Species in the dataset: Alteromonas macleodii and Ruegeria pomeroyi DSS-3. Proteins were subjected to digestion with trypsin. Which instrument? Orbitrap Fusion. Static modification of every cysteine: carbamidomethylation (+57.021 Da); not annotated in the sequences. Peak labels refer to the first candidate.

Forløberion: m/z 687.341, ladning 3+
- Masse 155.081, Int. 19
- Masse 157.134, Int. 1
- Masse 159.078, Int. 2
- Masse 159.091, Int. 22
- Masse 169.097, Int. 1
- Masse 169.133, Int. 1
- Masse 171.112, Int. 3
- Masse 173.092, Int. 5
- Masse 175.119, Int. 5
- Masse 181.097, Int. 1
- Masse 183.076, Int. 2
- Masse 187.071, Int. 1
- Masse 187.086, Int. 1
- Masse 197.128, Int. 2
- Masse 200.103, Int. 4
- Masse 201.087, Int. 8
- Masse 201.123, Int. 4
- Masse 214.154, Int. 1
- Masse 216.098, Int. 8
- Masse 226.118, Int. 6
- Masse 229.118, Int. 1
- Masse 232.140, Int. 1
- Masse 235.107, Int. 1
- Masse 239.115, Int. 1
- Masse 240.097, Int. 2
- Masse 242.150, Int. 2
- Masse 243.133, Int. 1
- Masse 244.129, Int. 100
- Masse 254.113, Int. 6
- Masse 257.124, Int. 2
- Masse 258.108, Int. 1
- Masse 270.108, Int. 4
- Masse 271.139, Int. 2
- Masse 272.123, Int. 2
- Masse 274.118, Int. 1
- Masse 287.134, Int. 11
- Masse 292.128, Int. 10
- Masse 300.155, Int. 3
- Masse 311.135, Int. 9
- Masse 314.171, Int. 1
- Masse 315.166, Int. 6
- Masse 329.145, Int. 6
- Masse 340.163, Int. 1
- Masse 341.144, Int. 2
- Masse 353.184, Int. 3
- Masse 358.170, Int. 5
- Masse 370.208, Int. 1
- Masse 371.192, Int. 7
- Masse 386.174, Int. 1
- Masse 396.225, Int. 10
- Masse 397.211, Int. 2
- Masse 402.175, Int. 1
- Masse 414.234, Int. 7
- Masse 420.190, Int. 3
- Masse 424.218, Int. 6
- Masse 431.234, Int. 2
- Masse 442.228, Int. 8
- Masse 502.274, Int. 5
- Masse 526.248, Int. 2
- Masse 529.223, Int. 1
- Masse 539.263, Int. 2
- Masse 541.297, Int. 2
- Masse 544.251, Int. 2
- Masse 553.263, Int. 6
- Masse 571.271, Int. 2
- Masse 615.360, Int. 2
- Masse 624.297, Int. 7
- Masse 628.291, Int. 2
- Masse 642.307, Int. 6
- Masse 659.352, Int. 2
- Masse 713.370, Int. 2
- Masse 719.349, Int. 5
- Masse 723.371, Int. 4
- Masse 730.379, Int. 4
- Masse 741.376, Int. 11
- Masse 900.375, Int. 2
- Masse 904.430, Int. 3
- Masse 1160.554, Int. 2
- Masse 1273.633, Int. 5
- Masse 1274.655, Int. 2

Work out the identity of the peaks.
y3 = 244.13 | y4 = 315.17 | b2 = 201.09 | b3 = 272.12 | b4 = 329.15 | b5 = 442.23 | b6 = 571.27 | b7 = 642.31 | b8 = 741.38 | b9 = 904.43 | b11 = 1160.55 | b12 = 1273.63 | y3-H2O = 226.12 | b2-H2O = 183.08 | b3-H2O = 254.11 | b4-H2O = 311.14 | b5-H2O = 424.22 | b6-H2O = 553.26 | b7-H2O = 624.30 | b8-H2O = 723.37 | a2 = 173.09 | a5 = 414.23 | int PG = 155.08 | int AP = 169.10 | int GI = 171.11 | int QA = 200.10 | int QL-CO = 214.15 | int SQ = 216.10 | int QL = 242.15 | int IE = 243.13 | int QQ = 257.12 | int QAA = 271.14 | int WS = 274.12 | int SQA = 287.13 | int YQ = 292.13 | int GIE = 300.16 | int IEA = 314.17 | int SQAA = 358.17 | int QQL = 370.21 | int AGIE = 371.19 | int WSQ = 402.18 | int YQQ = 420.19 | imm(W) = 159.09

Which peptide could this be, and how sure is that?
EAAGIEAVYQQLWSQAAPGA [high, 99%]